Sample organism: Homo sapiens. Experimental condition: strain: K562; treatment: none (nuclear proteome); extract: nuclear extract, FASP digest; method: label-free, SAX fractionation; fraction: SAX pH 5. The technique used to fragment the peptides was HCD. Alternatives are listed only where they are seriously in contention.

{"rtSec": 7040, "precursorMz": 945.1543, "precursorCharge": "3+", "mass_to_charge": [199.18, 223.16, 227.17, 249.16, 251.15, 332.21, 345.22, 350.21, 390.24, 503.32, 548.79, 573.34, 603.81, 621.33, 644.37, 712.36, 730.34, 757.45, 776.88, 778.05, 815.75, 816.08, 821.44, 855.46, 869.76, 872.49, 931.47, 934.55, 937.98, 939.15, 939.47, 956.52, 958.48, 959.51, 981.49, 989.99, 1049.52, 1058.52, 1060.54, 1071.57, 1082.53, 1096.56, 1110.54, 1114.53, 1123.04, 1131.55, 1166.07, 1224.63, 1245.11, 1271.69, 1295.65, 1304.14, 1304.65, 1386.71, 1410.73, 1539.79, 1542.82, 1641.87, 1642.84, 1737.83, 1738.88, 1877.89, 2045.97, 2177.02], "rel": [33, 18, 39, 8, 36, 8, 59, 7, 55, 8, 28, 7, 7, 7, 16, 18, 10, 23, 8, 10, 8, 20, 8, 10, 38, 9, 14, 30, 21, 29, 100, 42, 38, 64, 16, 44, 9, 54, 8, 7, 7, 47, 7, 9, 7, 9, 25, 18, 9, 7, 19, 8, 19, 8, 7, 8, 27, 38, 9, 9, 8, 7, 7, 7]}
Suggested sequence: LIYLSQHTPVEEQAQHSDLALDVAR
Conf.: 99%
Alternative assignments: none found
Modifications: none
Chemical formula: C124H197N35O41
Monoisotopic mass: 2832.4406 Da
Error: +0.2 ppm
Intensity explained: 68%
Cleavages seen: 17 of 24
Species: Homo sapiens
Precursor neutral mass: 2832.441 Da
Peak assignments: 199.18 = a2 | 227.17 = b2 | 345.22 = y3 | 390.24 = b3 | 503.32 = b4 | 548.79 = y10++ | 573.34 = y5 | 603.81 = y11-H2O++ | 644.37 = y6 | 712.36 = y13++ | 757.45 = y7 | 776.88 = y14++ | 855.46 = b7 | 869.76 = y23+++ | 872.49 = y8 | 937.98 = b16++ | 939.15 = precursor-H2O+++ | 939.47 = y17++ | 956.52 = b8 | 959.51 = y9 | 981.49 = b17++ | 989.99 = y18++ | 1049.52 = y19-H2O++ | 1058.52 = y19++ | 1096.56 = y10 | 1166.07 = y21++ | 1224.63 = y11 | 1245.11 = b22++ | 1295.65 = y12 | 1304.14 = y23++ | 1304.65 = y23++ M+1 | 1410.73 = b12